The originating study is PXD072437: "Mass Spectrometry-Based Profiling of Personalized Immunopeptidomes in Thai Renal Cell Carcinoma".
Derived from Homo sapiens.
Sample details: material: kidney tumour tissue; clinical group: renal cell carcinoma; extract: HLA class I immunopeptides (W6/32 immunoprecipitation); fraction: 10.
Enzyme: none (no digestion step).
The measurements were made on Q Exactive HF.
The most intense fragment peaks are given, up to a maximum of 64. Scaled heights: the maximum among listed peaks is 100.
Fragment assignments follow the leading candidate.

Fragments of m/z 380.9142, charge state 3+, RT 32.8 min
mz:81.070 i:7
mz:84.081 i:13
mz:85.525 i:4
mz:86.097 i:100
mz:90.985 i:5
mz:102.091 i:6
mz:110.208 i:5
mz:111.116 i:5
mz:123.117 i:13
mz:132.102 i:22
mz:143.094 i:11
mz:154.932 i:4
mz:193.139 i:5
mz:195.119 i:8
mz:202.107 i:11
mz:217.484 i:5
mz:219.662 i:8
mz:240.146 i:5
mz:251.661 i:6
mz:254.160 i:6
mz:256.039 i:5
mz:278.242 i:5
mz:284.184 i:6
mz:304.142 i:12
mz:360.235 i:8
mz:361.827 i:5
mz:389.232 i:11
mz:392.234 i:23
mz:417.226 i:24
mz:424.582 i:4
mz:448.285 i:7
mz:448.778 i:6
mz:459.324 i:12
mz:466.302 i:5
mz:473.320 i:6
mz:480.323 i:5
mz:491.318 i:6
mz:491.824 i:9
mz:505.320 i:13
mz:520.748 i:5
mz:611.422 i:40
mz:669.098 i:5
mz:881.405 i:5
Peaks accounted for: y1+ (132.102) | y5+ (611.422) | b2+ (304.142) | b3+ (417.226) | b6++ (392.234) | b7++ (448.778) | b8++ (505.320) | b2-CH4SO+ (240.146) | a3+ (389.232) | int(PR) (254.160) | imm. L/I (86.097)
Possible sequences:
1. M(+15.99)RLLPRLLL (confidence 0.99)
PTMs: oxidation on M1
Chemical formula: C52H97N15O11S
Calculated monoisotopic mass: 1139.7213 Da
Precursor error: -0.4 ppm
Source protein: Translocon-associated protein subunit alpha (SSR1, P43307)
Protein's organism: Homo sapiens